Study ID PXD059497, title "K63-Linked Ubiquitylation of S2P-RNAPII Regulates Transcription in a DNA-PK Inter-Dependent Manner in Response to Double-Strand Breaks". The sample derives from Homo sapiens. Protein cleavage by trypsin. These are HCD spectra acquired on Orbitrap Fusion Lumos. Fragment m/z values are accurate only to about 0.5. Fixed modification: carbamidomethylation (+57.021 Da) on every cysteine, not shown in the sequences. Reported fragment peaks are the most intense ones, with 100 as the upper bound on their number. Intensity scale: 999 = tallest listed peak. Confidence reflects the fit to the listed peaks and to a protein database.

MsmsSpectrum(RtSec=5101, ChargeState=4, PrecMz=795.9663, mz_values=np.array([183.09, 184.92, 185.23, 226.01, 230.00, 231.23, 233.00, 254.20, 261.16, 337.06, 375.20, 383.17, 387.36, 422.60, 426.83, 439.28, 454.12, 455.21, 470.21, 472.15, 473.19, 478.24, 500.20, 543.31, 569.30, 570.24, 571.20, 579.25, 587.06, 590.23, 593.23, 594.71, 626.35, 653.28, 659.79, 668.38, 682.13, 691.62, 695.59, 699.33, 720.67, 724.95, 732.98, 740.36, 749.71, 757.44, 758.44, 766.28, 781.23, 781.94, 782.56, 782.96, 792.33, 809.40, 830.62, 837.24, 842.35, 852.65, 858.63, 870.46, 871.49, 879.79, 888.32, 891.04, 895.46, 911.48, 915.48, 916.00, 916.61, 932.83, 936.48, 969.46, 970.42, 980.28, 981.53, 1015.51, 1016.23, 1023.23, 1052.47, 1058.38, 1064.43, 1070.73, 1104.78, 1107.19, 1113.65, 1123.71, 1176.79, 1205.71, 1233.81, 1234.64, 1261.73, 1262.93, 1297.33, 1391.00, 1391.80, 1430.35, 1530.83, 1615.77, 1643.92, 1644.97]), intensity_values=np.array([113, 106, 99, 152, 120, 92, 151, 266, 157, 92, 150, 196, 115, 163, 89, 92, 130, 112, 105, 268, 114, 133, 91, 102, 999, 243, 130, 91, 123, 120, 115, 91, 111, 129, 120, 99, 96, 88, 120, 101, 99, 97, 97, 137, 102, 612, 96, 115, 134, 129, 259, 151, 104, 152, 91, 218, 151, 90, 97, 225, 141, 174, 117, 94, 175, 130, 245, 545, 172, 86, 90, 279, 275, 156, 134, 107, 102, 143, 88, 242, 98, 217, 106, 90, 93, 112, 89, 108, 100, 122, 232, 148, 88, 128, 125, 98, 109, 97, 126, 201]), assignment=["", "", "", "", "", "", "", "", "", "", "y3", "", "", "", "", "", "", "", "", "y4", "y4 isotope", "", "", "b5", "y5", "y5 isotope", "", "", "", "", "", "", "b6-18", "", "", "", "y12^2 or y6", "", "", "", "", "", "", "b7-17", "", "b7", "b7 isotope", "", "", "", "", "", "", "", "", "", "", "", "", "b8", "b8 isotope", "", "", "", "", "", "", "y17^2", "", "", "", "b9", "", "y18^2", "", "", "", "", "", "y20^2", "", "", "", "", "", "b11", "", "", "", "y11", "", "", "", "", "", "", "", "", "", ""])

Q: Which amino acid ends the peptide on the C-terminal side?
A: K (lysine).

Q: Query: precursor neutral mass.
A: 3179.836 Da. Working: subtract the proton mass 1.00728 from the m/z, then multiply by 4.

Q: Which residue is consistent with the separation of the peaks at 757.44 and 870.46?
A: The gap is 113.02, which matches leucine or isoleucine (L/I), residue mass 113.08.

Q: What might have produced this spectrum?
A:
#1 LKEGDTIIVPGVEGPIVTQIRGLLLPPPMK - 98%

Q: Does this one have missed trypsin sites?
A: The sequence shows 2: after K2 and R21.